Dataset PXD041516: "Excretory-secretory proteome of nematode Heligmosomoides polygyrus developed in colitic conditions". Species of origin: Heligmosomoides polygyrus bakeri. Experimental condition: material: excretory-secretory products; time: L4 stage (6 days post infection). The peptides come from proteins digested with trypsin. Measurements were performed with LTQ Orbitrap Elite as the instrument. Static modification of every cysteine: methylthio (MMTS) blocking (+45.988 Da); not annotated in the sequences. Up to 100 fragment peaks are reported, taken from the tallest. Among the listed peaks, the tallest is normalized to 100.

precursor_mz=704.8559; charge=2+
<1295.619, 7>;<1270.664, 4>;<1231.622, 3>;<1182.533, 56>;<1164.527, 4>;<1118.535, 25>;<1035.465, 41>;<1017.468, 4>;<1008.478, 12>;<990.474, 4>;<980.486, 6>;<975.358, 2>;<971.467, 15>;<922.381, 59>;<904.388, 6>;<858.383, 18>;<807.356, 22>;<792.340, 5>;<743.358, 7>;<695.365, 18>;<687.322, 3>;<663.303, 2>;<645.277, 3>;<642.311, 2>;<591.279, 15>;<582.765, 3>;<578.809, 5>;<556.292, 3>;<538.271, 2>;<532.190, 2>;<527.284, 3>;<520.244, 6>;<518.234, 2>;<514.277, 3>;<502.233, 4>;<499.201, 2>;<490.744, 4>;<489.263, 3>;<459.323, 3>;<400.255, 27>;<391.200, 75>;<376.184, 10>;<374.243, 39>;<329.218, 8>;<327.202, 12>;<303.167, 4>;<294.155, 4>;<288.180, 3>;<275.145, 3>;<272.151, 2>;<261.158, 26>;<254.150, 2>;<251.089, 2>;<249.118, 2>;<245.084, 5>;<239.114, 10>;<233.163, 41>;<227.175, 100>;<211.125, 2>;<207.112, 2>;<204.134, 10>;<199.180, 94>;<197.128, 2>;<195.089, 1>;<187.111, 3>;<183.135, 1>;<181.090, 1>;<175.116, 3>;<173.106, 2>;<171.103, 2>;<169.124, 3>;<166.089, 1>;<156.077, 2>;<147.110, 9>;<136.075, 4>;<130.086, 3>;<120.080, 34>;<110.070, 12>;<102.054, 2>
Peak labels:
- y1, 147.110
- y3, 391.200
- y4, 520.244
- y5, 591.279
- y7, 807.356
- y8, 922.381
- y9, 1035.465
- y9^2, 518.234
- y10, 1182.533
- y11, 1295.619
- b2, 227.175
- b3, 374.243
- y1-NH3, 130.086
- y3-CH4SO, 327.202
- y4-H2O, 502.233
- y5-CH4SO, 527.284
- y6-CH4SO, 642.311
- y7-CH4SO, 743.358
- y8-CH4SO, 858.383
- y9-CH4SO, 971.467
- y10-CH4SO, 1118.535
- y10-H2O, 1164.527
- y10-H2O^2, 582.765
- y11-CH4SO, 1231.622
- a2, 199.180
- int. LF-CO, 233.163
- int. LF, 261.158
- int. FLD, 376.184
- Imm-E, 102.054
- Imm-F, 120.080
Peptide: ILFLDTDAEPM(ox)K
Confidence in the match: 99%
Other contenders: none close
Elemental formula: C63H101N13O21S
Monoisotopic mass: 1407.6956 Da
Precursor mass error: +1.2 ppm
Intensity explained: 77%
Backbone bonds with an ion: 9 of 11
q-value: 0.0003
Protein match: Thioredoxin domain-containing protein (HPBE_LOCUS14986, A0A183G1C9)
Protein's organism: Heligmosomoides polygyrus
Observed mass: 1407.697 Da